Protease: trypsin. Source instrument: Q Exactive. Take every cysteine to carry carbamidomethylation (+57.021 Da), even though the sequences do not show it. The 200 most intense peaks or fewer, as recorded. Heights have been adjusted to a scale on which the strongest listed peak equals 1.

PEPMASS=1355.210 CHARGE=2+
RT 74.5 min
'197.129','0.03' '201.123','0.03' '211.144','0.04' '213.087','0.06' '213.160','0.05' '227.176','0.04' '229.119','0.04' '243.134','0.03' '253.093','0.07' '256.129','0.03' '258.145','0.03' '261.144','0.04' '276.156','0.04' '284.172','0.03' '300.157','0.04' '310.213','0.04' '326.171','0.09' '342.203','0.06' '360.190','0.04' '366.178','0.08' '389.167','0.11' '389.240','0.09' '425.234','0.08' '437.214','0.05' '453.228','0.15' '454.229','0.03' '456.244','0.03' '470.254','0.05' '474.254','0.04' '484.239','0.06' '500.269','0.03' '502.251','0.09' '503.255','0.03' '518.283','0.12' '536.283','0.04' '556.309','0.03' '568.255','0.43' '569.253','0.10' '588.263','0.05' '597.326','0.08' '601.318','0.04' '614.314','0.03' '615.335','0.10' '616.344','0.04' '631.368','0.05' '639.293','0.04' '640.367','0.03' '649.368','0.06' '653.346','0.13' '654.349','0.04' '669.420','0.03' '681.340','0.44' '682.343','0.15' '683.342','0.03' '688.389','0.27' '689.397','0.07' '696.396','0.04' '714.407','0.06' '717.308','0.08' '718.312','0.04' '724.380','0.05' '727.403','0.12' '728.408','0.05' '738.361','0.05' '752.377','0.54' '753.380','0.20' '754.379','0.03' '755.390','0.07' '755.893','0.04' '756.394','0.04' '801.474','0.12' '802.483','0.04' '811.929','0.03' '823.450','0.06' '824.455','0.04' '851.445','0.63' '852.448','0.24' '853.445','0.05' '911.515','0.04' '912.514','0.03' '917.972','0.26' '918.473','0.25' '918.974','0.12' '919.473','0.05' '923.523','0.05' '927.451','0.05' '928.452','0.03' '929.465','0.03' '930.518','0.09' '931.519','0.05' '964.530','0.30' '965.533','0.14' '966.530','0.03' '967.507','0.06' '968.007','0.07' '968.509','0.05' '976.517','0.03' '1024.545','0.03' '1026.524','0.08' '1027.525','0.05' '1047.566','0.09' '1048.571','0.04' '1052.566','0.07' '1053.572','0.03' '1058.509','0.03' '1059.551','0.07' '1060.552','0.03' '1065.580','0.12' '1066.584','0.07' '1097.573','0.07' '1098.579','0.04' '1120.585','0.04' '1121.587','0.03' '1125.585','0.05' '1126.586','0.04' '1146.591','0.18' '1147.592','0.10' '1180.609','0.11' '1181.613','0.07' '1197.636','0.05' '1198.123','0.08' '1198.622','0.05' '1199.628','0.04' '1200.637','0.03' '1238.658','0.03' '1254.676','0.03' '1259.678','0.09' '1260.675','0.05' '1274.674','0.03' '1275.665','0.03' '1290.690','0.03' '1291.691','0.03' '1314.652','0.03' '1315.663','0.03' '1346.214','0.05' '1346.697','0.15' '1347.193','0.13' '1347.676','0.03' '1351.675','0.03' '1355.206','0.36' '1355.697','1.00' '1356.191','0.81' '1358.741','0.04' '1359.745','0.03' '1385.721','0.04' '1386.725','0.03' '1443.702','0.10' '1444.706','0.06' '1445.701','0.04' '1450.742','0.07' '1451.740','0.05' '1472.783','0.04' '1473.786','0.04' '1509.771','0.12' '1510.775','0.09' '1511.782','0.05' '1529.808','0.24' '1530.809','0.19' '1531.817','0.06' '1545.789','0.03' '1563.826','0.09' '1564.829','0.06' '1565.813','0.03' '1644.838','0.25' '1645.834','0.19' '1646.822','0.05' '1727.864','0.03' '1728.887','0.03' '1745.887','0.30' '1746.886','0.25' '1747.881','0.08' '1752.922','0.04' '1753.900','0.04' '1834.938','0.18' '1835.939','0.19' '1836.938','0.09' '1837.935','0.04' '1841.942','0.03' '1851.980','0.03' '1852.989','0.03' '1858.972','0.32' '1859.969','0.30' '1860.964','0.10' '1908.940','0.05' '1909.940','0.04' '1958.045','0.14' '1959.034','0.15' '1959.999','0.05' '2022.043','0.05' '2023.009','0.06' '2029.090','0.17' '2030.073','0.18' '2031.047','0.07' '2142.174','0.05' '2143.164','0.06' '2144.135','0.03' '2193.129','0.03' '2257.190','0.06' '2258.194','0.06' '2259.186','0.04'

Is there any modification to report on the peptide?
Yes - deamidation on N11.

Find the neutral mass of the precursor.
It is 2708.405 Da, since (m/z − 1.00728) × 2 gives that value.

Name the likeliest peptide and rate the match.
* AMLHDIAVLTN(deam)GNVISEEIGLELEK - 99%

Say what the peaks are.
201.123 [internal IS], 213.160 [internal VL], 229.119 [internal DI], 243.134 [internal EI], 253.093 [internal HD], 258.145 [y2-H2O], 276.156 [y2], 300.157 [internal DIA], 366.178 [internal LHD], 389.240 [y3], 425.234 [a4], 437.214 [internal HDIA], 453.228 [b4], 454.229 [b4 iso1], 500.269 [y4-H2O], 518.283 [y4], 568.255 [b5], 569.253 [b5 iso1], 631.368 [y5], 653.346 [a6], 654.349 [a6 iso1], 681.340 [b6], 682.343 [b6 iso1], 683.342 [b6 iso2], 688.389 [y6], 689.397 [y6 iso1], 724.380 [a7], 752.377 [b7], 753.380 [b7 iso1], 754.379 [b7 iso2], 801.474 [y7], 802.483 [y7 iso1], 823.450 [a8], 824.455 [a8 iso1], 851.445 [b8], 852.448 [b8 iso1], 853.445 [b8 iso2], 930.518 [y8], 931.519 [y8 iso1], 964.530 [b9], 965.533 [b9 iso1], 966.530 [b9 iso2], 1047.566 [b10-H2O], 1048.571 [b10-H2O iso1], 1059.551 [y9], 1060.552 [y9 iso1], 1065.580 [b10], 1066.584 [b10 iso1], 1120.585 [y21-NH3²⁺], 1146.591 [y10], 1147.592 [y10 iso1], 1180.609 [b11], 1181.613 [b11 iso1], 1197.636 [y22²⁺], 1198.123 [y22²⁺ iso1], 1198.622 [y22²⁺ iso2], 1259.678 [y11], 1260.675 [y11 iso1], 1346.214 [parent-H2O²⁺], 1346.697 [parent-NH3²⁺], 1347.193 [parent-NH3²⁺ iso1], 1347.676 [parent-NH3²⁺ iso2], 1351.675 [b13], 1355.206 [parent²⁺], 1355.697 [parent²⁺ iso1], 1356.191 [parent²⁺ iso2], 1358.741 [y12], 1359.745 [y12 iso1], 1450.742 [b14], 1451.740 [b14 iso1], 1472.783 [y13], 1473.786 [y13 iso1], 1529.808 [y14], 1530.809 [y14 iso1], 1531.817 [y14 iso2], 1563.826 [b15], 1564.829 [b15 iso1], 1565.813 [b15 iso2], 1644.838 [y15], 1645.834 [y15 iso1], 1646.822 [y15 iso2], 1727.864 [y16-H2O], 1728.887 [y16-H2O iso1], 1745.887 [y16], 1746.886 [y16 iso1], 1747.881 [y16 iso2], 1841.942 [y17-NH3], 1858.972 [y17], 1859.969 [y17 iso1], 1860.964 [y17 iso2], 1908.940 [b18], 1909.940 [b18 iso1], 1958.045 [y18], 1959.034 [y18 iso1], 2022.043 [b19], 2029.090 [y19], 2030.073 [y19 iso1], 2031.047 [y19 iso2], 2142.174 [y20], 2143.164 [y20 iso1], 2144.135 [y20 iso2], 2257.190 [y21], 2258.194 [y21 iso1], 2259.186 [y21 iso2]